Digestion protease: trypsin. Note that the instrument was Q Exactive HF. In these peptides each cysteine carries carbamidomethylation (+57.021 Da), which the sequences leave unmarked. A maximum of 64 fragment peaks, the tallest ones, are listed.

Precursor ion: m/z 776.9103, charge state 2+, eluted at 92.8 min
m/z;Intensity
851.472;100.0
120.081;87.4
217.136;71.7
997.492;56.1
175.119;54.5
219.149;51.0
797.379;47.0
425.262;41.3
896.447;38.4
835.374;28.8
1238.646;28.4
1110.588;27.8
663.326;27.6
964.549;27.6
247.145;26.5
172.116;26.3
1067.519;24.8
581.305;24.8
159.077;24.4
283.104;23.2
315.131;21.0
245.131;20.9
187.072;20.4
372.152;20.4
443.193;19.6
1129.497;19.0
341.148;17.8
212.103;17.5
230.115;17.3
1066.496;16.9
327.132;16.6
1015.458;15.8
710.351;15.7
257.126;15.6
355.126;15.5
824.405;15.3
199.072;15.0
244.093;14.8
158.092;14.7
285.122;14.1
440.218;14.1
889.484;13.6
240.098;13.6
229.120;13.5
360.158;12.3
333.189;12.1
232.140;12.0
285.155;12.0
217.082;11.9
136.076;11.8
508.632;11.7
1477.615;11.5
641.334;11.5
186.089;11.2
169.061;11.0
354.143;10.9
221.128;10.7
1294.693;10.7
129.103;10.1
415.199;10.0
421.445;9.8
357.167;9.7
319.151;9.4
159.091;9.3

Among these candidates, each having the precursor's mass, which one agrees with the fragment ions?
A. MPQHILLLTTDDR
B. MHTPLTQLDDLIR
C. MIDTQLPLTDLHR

Candidate C, MIDTQLPLTDLHR. Count the b and y ions that match: 1 for A, 1 for B and 7 for C.

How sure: 99%
Fragment assignments: y1-NH3 = 158.09; y1 = 175.12; a2 = 217.14; b2 = 245.13; b3 = 360.16; y3 = 425.26; b4-H2O = 443.19; y5 = 641.33; y7 = 851.47; y8 = 964.55
Likely also present: DAQGALTVSETTFGR/2 at m/z 776.88, with b2 = 187.07; y2 = 232.14; b3 = 315.13; b4 = 372.15; y5 = 581.31; y7 = 797.38; y8 = 896.45; y9 = 997.49